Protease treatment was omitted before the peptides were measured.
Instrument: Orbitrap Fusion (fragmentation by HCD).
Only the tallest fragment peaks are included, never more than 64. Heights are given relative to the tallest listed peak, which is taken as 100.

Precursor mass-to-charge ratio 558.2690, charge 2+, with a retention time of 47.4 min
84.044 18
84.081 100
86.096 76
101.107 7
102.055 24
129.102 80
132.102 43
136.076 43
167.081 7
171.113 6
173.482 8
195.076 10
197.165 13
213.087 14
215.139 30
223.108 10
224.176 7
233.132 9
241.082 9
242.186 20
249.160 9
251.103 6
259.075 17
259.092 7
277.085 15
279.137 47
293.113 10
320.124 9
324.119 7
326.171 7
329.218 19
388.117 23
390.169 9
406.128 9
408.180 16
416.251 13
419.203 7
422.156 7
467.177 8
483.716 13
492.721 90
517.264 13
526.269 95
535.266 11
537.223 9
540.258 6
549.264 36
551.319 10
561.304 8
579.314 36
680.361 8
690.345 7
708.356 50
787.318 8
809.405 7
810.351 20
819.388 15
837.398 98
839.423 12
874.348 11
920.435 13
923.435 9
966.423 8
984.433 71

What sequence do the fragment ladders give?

The precursor, m/z 558.2690 with charge state 2+, has neutral mass 1114.523 Da.

From a start of water plus a proton (19.018), the y ions read from the C-terminal end:
y1 132.102: +113.084 = L/I
y2 279.137: +147.035 = M(+15.99)
y3 408.180: +129.043 = E
y4 537.223: +129.043 = E
y6 787.318: +250.095 = maybe C + F, or S + Y; order not shown
y7 874.348: +87.030 = S
Remaining mass between the last y ion and MH+: 241.18 = maybe K + L/I; order not shown

Take a proton (1.007) as the start and read the b series from the N-terminus:
b2 242.186: +241.179 = maybe K + L/I; order not shown
b3 329.218: +87.032 = S
b4 416.251: +87.033 = S
b5 579.314: +163.063 = Y
b6 708.356: +129.042 = E
b7 837.398: +129.042 = E
b8 984.433: +147.035 = M(+15.99)
Subtract the last b ion from the whole peptide (MH+, less water): 113.09 = L/I

Putting the steps together: <gap 241.179>SSYEEM[+15.9949]L. This is not a full sequence. L is written for L/I.

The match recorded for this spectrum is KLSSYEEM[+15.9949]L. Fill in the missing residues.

KL accounts for the 241.179 gap (calc. 241.179).
Total: 1114.522 Da calculated, 1114.523 Da from the precursor.

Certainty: 99%
Peaks accounted for: 132.102 = y1 | 279.137 = y2 | 408.180 = y3 | 537.223 = y4 | 787.318 = y6 | 874.348 = y7 | 242.186 = b2 | 329.218 = b3 | 416.251 = b4 | 579.314 = b5 | 708.356 = b6 | 837.398 = b7 | 419.203 = b7(2+) | 984.433 = b8 | 492.721 = b8(2+) | 215.139 = y2-CH4SO | 390.169 = y3-H2O | 810.351 = y7-CH4SO | 923.435 = y8-CH4SO | 224.176 = b2-H2O | 561.304 = b5-H2O | 690.345 = b6-H2O | 819.388 = b7-H2O | 920.435 = b8-CH4SO | 966.423 = b8-H2O | 483.716 = b8-H2O(2+) | 101.107 = a1 | 551.319 = a5 | 680.361 = a6 | 809.405 = a7 | 526.269 = p-CH4SO(2+) | 549.264 = p-H2O(2+) | 223.108 = SY-CO internal | 241.082 = EE-H2O internal | 251.103 = SY internal | 259.075 = EM[+15.9949]-H2O internal | 259.092 = EE internal | 277.085 = EM[+15.9949] internal | 293.113 = YE internal | 388.117 = EEM[+15.9949]-H2O internal | 406.128 = EEM[+15.9949] internal | 422.156 = YEE internal | 467.177 = SSYE internal | 84.044 = imm(E-H2O) | 84.081 = imm(K-NH3) | 86.096 = imm(L/I) | 102.055 = imm(E) | 136.076 = imm(Y)